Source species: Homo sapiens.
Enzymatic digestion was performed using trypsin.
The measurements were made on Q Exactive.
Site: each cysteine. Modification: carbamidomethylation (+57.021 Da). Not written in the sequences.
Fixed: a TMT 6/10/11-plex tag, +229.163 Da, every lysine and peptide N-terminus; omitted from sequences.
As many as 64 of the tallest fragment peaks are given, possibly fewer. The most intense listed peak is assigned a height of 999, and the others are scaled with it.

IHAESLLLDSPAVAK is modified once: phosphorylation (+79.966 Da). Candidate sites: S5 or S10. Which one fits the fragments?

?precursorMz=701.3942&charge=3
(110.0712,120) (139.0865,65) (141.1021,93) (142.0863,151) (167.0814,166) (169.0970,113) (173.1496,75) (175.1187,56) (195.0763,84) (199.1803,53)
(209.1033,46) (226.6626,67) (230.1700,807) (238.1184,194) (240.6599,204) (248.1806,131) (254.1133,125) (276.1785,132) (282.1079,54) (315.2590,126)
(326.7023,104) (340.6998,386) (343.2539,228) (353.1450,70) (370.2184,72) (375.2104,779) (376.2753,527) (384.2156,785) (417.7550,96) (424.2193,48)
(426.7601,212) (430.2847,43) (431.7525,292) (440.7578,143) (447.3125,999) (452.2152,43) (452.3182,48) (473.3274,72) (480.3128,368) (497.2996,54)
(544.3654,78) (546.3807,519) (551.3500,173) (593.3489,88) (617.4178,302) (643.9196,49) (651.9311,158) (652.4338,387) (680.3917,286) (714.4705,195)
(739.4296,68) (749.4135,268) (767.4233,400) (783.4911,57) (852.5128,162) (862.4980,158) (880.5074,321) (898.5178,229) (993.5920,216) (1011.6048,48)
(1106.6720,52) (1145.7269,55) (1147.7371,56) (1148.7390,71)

It is S10, and not S5, that fits b5++ at 384.2156, b6+ at 880.5074 and b7+ at 993.5920. The site is S10, that is, IHAESLLLDS[Phospho]PAVAK.

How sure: 0.99
Explained peaks:
mz,ion
110.0712,immonium H
141.1021,internal-PA-CO
169.0970,internal-PA
209.1033,internal-HA
230.1700,tag ion
240.6599,b2++
276.1785,b3++
315.2590,a1+
340.6998,b4++
343.2539,b1+
375.2104,b5-H2O++
376.2753,y1+
384.2156,b5++
430.2847,y2-NH3+
431.7525,b6-H2O++
440.7578,b6++
447.3125,y2+
452.3182,a2+
480.3128,b2+
497.2996,b7++
546.3807,y3+
551.3500,b3+
617.4178,y4+
680.3917,b4+
714.4705,y5+
739.4296,a5+
749.4135,b5-H2O+
767.4233,b5+
783.4911,y6-H3PO4+
852.5128,a6+
862.4980,b6-H2O+
880.5074,b6+
898.5178,y7-H3PO4+
993.5920,b7+
1011.6048,y8-H3PO4+
1106.6720,b8+